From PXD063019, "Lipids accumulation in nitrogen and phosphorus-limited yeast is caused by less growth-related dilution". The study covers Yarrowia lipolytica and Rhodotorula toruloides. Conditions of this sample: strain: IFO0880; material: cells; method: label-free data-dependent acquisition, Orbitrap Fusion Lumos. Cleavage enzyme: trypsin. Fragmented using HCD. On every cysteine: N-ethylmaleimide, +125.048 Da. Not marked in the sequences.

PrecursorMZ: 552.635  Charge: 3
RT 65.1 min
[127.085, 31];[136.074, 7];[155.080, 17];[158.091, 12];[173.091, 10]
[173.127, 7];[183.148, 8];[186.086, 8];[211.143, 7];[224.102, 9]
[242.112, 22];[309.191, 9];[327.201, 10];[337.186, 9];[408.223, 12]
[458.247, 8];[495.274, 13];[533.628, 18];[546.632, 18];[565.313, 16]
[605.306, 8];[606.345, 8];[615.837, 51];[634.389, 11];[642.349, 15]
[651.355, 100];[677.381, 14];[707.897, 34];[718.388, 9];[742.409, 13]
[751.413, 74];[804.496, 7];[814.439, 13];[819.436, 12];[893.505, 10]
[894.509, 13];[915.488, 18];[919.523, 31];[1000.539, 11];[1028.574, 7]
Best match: GPSLATTLTHALSTSAK - 99%
Mods: none
Calculated monoisotopic mass: 1654.8890 Da
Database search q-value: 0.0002
Observed mass: 1654.883 Da
Peaks accounted for: 606.345 -> y6; 677.381 -> y7; 814.439 -> y8; 915.488 -> y9; 458.247 -> y9++; 1028.574 -> y10; 565.313 -> y11++; 615.837 -> y12++; 651.355 -> y13++; 707.897 -> y14++; 751.413 -> y15++; 533.628 -> y16+++; 155.080 -> b2; 242.112 -> b3; 642.349 -> y13-H2O++; 742.409 -> y15-H2O++; 224.102 -> b3-H2O; 337.186 -> b4-H2O; 408.223 -> b5-H2O; 127.085 -> a2; 546.632 -> prec-H2O+++; 173.091 -> int(AT)